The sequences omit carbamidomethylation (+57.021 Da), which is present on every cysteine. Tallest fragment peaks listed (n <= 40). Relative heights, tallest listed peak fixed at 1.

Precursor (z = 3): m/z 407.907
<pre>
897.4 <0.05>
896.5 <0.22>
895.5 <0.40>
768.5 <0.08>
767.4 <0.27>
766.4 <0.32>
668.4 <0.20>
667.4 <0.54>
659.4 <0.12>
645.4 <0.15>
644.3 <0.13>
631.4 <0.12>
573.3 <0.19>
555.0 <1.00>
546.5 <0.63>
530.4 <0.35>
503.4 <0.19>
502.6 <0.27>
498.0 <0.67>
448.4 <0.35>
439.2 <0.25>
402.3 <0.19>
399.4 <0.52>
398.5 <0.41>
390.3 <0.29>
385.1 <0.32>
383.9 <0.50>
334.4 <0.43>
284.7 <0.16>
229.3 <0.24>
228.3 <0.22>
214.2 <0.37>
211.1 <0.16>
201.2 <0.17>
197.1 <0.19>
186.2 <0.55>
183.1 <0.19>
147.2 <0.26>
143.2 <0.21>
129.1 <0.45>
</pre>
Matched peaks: 147.2 is y1 +K, 530.4 is y4 +NIR, 667.4 is y5 +H, 334.4 is y5++, 766.4 is y6 +V, 383.9 is y6++, 895.5 is y7 +E, 448.4 is y7++, 498.0 is y8++ +V, 555.0 is y9++ +N, 228.3 is b2 +IN, 129.1 is y1-H2O, 211.1 is b2-NH3, 439.2 is b4-NH3 or y7-H2O++, 402.3 is prec-H2O+++, 668.4 is y5 13C, 896.5 is y7 13C
Call: INVEVHNIRK (very high, 99%)
Calculated monoisotopic mass: 1220.6990 Da
Share of listed intensity explained: 53%
Bond coverage: 7 of 9

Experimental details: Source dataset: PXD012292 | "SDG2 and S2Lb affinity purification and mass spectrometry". The sample material stems from Arabidopsis thaliana. Sample details: material: seedlings; time: 10 days old. Protease for the digest: trypsin. Mass spectrometer used: Orbitrap Fusion. The fragment scans are low resolution (about ±0.5 m/z).